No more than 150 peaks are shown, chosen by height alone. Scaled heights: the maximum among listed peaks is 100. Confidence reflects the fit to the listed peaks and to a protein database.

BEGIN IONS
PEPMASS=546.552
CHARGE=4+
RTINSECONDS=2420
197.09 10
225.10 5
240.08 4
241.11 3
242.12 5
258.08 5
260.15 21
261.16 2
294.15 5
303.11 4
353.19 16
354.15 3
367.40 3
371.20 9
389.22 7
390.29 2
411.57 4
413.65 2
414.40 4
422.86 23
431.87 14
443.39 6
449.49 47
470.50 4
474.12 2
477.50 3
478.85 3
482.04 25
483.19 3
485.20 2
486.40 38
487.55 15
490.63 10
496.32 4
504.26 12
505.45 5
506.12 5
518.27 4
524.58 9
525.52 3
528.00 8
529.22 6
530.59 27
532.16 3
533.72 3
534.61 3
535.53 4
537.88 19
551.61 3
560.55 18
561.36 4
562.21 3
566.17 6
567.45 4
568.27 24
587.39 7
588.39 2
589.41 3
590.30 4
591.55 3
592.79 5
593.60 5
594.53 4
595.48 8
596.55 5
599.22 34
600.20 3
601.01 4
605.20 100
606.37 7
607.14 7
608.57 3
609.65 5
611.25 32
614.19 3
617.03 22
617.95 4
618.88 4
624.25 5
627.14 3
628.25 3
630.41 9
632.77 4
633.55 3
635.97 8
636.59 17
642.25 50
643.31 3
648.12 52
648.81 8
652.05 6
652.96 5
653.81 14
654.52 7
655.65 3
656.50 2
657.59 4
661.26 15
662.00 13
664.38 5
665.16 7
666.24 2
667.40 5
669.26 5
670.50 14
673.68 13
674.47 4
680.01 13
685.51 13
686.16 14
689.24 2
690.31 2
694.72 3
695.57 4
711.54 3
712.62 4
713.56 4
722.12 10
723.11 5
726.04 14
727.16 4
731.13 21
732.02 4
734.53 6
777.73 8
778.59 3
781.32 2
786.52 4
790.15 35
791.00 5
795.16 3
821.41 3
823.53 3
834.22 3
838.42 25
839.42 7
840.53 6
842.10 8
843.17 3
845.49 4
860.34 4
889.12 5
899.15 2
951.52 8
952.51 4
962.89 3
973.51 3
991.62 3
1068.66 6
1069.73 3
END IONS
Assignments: 260.15 (y2), 389.22 (y3), 504.26 (y4), 605.20 (y5), 431.87 (y7²⁺), 560.55 (y9²⁺), 617.03 (y10²⁺), 449.49 (y11³⁺), 731.13 (y12²⁺), 530.59 (y13³⁺), 568.27 (y14³⁺), 611.25 (y15³⁺), 653.81 (y16³⁺), 225.10 (b2), 353.19 (b3), 838.42 (b7), 951.52 (b8), 661.26 (b11²⁺), 726.04 (b12²⁺), 790.15 (b13²⁺), 599.22 (b15³⁺), 642.25 (b16³⁺), 680.01 (b17³⁺), 371.20 (y3-H2O), 197.09 (a2), 354.15 (b3 M+1), 390.29 (y3 M+1), 505.45 (y4 M+1), 606.37 (y5 M+1), 839.42 (b7 M+1), 952.51 (b8 M+1)
Putative IDs: {"(pyro)-QIQELKDLLKEEKTDELK": 0.99}
Share of listed intensity explained: 46% | Bonds covered: 15 of 17 | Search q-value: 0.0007 | Species: Mesomycoplasma hyopneumoniae | Precursor neutral mass: 2182.179 Da | Residues the ladder does not order: Q1-I2, K10-E11

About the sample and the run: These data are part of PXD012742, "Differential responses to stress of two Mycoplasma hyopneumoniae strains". Species in the dataset: Mesomycoplasma hyopneumoniae J and Mesomycoplasma hyopneumoniae 7448. The sample: strain: 7448; treatment: control (no stress). Cleavage enzyme: trypsin. Setup: LTQ Orbitrap Elite, CID. Expect fragment mass errors of up to 0.5 m/z.